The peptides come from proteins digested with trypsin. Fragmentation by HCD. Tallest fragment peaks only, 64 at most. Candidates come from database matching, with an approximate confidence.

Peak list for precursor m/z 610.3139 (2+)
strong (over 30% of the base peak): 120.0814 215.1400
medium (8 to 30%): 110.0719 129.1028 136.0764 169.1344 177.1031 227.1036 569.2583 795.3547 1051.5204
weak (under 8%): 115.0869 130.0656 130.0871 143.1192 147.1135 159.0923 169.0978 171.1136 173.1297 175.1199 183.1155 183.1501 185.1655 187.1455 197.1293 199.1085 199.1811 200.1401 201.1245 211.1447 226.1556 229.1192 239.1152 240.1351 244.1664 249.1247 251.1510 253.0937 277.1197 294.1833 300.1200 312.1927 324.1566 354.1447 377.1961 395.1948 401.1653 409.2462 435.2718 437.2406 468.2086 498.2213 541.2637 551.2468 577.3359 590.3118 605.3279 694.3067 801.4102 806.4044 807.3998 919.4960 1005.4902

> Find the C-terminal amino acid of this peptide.
V, that is, valine.

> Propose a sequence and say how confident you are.
#1 TPSDPAPEPIPV, high, 99%

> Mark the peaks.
{"215.14": "y2", "795.35": "b8", "569.26": "b6", "199.11": "b2", "395.19": "int(PAPE)", "324.16": "int(PEP)", "401.17": "b4", "1005.49": "b10", "300.12": "int(PSD)", "551.25": "b6-H2O", "197.13": "y2-H2O", "468.21": "int(PSDPA)", "437.24": "int(PEPI)", "171.11": "a2", "541.26": "a6", "498.22": "b5", "605.33": "int(PAPEPI)"}

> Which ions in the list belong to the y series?
y2.

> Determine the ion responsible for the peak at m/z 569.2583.
mz=569.2583; ion=b6; description=the first 6 residues (TPSDPA), charge 1+

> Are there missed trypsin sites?
None.